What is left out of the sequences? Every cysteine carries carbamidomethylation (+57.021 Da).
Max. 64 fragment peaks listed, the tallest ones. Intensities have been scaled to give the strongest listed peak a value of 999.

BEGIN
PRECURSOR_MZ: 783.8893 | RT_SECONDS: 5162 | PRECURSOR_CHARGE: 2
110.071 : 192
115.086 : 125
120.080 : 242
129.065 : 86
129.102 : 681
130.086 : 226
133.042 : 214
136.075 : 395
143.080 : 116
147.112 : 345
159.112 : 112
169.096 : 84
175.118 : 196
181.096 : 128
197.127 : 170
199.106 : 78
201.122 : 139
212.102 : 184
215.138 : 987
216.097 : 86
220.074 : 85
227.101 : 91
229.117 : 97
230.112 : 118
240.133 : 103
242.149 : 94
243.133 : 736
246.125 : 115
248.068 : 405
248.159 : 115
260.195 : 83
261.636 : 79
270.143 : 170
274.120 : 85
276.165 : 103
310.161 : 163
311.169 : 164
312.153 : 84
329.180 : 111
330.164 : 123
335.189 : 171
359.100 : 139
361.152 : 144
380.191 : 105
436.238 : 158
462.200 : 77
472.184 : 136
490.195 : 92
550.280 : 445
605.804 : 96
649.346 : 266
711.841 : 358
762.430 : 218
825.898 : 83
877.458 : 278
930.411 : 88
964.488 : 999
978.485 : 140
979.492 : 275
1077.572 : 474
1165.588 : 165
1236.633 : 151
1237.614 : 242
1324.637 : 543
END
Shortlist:
#1 IESCLSDLVNTSTK - 0.99
Modifications: only the fixed ones | Monoisotopic mass: 1565.7607 Da | Bond coverage: 12 of 13 | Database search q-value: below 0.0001 | Protein: Conserved oligomeric Golgi complex subunit 4 (COG4, A0A671UC72) | Position in protein: 574-587 | Precursor neutral mass: 1565.764 Da
Fragment assignments: 147.11 y(1) +K, 248.16 y(2) +T, 335.19 y(3) +S, 436.24 y(4) +T, 550.28 y(5) +N, 649.35 y(6) +V, 762.43 y(7) +L, 877.46 y(8) +D, 964.49 y(9) +S, 1077.57 y(10) +L, 1324.64 y(12) +SC, 243.13 b(2) +IE, 330.16 b(3) +S, 490.20 b(4) +C, 129.10 y(1)-H2O, 130.09 y(1)-NH3, 312.15 b(3)-H2O, 472.18 b(4)-H2O, 215.14 a(2), 462.20 a(4), 201.12 LS internal, 216.10 NT internal, 220.07 SC-CO internal, 229.12 DL internal, 246.13 CL-CO internal, 248.07 SC internal, 274.12 CL internal, 361.15 SCL internal, 133.04 Imm-C(cam)

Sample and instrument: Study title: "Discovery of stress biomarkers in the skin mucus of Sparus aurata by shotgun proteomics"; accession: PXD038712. Biological source: Sparus aurata. Sample details: material: skin mucus; treatment: hypoxia. Digested with trypsin. The mass spectrometer used for acquisition was Q Exactive.